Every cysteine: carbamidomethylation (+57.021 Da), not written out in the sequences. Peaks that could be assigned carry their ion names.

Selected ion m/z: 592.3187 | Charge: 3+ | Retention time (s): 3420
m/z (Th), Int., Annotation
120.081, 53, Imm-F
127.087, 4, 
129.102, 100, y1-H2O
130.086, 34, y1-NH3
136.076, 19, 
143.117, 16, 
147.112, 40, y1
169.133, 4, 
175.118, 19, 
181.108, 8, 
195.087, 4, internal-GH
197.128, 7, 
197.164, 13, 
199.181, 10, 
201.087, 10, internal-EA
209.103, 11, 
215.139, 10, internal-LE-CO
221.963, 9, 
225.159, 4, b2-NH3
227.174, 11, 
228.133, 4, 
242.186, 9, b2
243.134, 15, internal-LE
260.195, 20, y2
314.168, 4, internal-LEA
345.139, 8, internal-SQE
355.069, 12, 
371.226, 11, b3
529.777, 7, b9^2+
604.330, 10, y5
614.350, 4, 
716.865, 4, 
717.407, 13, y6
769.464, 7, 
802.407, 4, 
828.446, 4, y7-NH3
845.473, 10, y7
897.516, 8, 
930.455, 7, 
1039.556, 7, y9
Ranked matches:
1. KLEAFFGHQLSQEIK (confidence 0.99)
Modified residues: none
Formula: C82H127N21O23
Calculated monoisotopic mass: 1773.9414 Da
Bond coverage: 8 of 14
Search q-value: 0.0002

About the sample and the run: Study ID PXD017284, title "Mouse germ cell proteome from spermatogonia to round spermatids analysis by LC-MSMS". The sample was obtained from Mus musculus. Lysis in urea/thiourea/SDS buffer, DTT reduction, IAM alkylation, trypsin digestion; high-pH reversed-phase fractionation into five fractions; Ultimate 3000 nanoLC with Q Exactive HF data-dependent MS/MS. Conditions of this sample: material: male germ cells; fraction: fraction 4. Cleavage enzyme: trypsin. The mass spectrometer used was Q Exactive HF, with HCD as the fragmentation method.